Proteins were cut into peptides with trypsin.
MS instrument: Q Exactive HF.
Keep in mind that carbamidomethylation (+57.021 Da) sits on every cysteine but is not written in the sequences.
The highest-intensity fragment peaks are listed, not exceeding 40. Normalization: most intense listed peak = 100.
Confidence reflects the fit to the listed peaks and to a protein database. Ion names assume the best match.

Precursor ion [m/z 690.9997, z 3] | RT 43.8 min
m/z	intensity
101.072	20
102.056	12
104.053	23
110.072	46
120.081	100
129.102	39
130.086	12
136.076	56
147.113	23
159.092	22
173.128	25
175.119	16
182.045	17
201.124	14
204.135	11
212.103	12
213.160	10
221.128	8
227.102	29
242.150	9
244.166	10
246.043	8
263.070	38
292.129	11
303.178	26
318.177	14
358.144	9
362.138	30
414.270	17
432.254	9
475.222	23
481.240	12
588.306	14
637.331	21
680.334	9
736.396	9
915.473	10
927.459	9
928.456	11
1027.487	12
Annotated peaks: 147.113 = y1+ +K, 204.135 = y2+ +G, 318.177 = y3+ +N, 481.240 = y4+ +Y, 637.331 = y6+ +GV, 736.396 = y7+ +V, 1027.487 = y10+ +GSM[Oxidation], 263.070 = b2+ +DM[Oxidation], 362.138 = b3+ +V, 475.222 = b4+ +I, 588.306 = b5+ +L, 129.102 = y1-H2O+, 130.086 = y1-NH3+, 358.144 = int PEM, 102.056 = Imm-E, 104.053 = Imm-M, 136.076 = Imm-Y
Possible peptides: {"DM[Oxidation]VILPEMVGSM[Oxidation]VGVYNGK": "98%"}
Modifications: oxidation on M2 and oxidation on M12; Formula: C89H147N21O29S3; Monoisotopic mass: 2069.9836 Da; Mass error: -3.0 ppm; Share of listed intensity explained: 44%; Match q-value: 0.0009; Neutral mass: 2069.977 Da